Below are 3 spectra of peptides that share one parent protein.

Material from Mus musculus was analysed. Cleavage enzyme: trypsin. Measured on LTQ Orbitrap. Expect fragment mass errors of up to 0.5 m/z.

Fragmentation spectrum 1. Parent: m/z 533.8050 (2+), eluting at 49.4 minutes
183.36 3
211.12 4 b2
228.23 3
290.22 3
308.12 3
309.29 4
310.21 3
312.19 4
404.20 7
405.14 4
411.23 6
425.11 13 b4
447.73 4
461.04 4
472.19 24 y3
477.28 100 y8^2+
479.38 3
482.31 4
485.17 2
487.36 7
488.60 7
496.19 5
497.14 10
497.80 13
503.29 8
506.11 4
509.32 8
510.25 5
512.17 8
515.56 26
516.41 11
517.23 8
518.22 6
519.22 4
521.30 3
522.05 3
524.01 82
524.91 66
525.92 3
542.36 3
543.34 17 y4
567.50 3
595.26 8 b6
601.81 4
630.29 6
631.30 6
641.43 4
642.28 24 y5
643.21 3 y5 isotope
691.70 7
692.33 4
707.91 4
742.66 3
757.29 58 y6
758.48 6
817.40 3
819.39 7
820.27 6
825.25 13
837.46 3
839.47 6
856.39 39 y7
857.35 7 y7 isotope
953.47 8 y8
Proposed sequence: LPVDVAYQR[Label:13C(6)], near certain, 99%

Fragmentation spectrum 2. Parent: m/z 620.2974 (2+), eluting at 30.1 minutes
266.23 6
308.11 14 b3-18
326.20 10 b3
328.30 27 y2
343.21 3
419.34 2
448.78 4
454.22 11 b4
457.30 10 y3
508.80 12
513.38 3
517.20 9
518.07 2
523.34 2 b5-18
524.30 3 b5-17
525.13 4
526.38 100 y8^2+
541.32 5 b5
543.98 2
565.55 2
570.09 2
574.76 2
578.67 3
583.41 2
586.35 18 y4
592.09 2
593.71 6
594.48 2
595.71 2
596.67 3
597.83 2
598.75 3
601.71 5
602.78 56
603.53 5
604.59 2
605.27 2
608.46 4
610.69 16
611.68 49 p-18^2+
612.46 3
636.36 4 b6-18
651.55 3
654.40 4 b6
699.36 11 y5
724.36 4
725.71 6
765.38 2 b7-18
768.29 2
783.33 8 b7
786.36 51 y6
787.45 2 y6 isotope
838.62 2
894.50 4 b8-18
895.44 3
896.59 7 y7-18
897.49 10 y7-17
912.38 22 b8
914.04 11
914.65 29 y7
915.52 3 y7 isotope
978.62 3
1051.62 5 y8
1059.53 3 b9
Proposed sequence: GMHQSIEEFR[Label:13C(6)], near certain, 99%

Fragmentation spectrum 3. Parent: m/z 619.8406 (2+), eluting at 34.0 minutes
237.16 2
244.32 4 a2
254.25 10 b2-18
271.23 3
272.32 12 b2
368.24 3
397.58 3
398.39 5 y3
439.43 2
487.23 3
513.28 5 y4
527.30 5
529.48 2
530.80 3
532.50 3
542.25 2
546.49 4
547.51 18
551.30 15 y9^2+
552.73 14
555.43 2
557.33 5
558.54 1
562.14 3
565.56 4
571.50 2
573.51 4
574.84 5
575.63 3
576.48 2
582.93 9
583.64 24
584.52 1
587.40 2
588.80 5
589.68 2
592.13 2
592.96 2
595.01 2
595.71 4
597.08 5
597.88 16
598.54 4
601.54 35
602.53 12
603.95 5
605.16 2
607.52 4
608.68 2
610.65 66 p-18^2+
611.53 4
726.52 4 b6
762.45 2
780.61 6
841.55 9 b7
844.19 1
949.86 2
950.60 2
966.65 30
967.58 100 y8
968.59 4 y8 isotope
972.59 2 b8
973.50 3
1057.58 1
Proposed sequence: HK[Label:13C(6)]PMLIDMNK[Label:13C(6)], near certain, 98%

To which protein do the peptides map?
Plectin (Plec, Q9QXS1).